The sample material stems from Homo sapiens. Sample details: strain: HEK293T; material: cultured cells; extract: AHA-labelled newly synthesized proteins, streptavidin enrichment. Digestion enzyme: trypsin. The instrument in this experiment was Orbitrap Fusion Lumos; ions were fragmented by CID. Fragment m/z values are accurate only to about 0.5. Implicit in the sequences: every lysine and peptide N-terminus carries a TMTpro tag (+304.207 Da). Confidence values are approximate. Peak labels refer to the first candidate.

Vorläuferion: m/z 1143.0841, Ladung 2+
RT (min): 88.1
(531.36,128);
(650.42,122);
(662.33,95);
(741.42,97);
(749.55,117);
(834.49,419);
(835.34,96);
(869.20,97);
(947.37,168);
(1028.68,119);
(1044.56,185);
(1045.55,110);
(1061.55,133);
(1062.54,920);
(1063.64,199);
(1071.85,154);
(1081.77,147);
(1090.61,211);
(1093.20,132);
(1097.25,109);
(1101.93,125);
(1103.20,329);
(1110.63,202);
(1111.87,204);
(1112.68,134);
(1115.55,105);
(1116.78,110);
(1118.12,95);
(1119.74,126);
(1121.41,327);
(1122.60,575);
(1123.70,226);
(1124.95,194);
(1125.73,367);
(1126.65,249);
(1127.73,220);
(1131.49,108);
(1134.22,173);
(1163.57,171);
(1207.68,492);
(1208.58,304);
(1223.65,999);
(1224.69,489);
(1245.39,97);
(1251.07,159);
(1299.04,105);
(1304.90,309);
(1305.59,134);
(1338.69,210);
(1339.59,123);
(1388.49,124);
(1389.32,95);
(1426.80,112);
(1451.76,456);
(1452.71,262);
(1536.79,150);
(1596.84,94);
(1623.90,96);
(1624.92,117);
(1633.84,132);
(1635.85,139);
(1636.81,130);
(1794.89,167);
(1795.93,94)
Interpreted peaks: 650.42 y(5); 749.55 y(6); 1122.60 y(9); 1223.65 y(10); 1338.69 y(11); 1451.76 y(12); 1623.90 y(14); 1794.89 y(16); 662.33 b(4); 834.49 b(6); 1062.54 b(8); 1163.57 b(9); 1536.79 b(12); 1635.85 b(13); 1044.56 b(8)-18; 947.37 b(7) or y(17)^2; 1134.22 parent-18^2; 835.34 b(6) iso1; 1063.64 b(8) iso1; 1123.70 y(9) iso1; 1224.69 y(10) iso1; 1339.59 y(11) iso1; 1452.71 y(12) iso1; 1624.92 y(14) iso1; 1636.81 b(13) iso1; 1795.93 y(16) iso1
Suggested sequence: SVGNGDIDTPFEVSQFLR
Estimated confidence: 0.99
Mods: only the fixed ones
Molecular formula: C95[13C]7H158N24[15N]2O33
Bonds covered: 8 of 17
From protein: Translin-associated protein X (TSNAX, Q99598)
Position in protein: 205-222
Species: Homo sapiens
Observed mass: 2284.154 Da
Cleavage: one end was not made by the enzyme
Residues the ladder does not order: S1-V2, G3-N4, G5-D6, P10-E12, S14-R18